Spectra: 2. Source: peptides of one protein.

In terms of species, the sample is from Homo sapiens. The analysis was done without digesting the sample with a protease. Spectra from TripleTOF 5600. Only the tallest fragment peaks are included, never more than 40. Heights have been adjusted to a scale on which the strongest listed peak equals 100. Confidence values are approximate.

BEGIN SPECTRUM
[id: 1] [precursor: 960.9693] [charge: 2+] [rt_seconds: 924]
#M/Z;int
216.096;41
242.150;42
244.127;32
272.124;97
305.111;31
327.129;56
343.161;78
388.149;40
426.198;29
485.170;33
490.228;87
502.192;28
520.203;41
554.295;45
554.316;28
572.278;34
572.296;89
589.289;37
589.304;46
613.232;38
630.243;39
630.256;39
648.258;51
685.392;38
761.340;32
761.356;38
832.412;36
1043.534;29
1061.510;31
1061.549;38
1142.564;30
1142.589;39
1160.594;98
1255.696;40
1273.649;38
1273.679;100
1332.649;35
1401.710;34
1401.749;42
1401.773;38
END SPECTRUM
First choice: GDVAFVKDQTVIQNTDGN [almost certain, 99%]
Explained peaks: y3 (305.111), y5 (520.203), y6 (648.258), y7 (761.340), y12 (1332.649), b3 (272.124), b4 (343.161), b5 (490.228), b6 (589.304), b8 (832.412), b10 (1061.510), b11 (1160.594), b12 (1273.679), b13 (1401.749), y4-H2O (388.149), y5-H2O (502.192), y6-H2O (630.243), b10-H2O (1043.534), b11-H2O (1142.589), b11-NH3^2 (572.296), a3 (244.127), int(NT) (216.096), int(IQ) (242.150)

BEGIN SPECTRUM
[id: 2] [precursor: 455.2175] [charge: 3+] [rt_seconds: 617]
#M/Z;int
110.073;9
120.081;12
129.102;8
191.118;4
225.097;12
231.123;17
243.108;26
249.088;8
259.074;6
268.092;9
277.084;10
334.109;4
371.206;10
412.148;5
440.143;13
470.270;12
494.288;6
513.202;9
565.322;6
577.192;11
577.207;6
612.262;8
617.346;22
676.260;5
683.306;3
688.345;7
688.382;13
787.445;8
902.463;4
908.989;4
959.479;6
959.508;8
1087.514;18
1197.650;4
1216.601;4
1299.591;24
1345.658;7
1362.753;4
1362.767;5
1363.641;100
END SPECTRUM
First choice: M(+15.99)EGAGDVAFVKHS [almost certain, 99%]
Explained peaks: y2 (243.108), y3 (371.206), y4 (470.270), y5 (617.346), y6 (688.382), y7 (787.445), y8 (902.463), y9 (959.508), y12 (1216.601), b2 (277.084), b3 (334.109), b6 (577.192), b7 (676.260), y2-H2O (225.097), b2-H2O (259.074), b7-CH4SO (612.262), a2 (249.088), Imm-H (110.073), Imm-F (120.081)

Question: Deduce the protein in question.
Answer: Serotransferrin (TF, Q29443, Bos taurus).

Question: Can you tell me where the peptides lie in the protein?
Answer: MEGAGDVAFVKHS (219-231), GDVAFVKDQTVIQNTDGN (554-571).

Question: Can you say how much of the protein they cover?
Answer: 31 of 704 residues, which is 4%.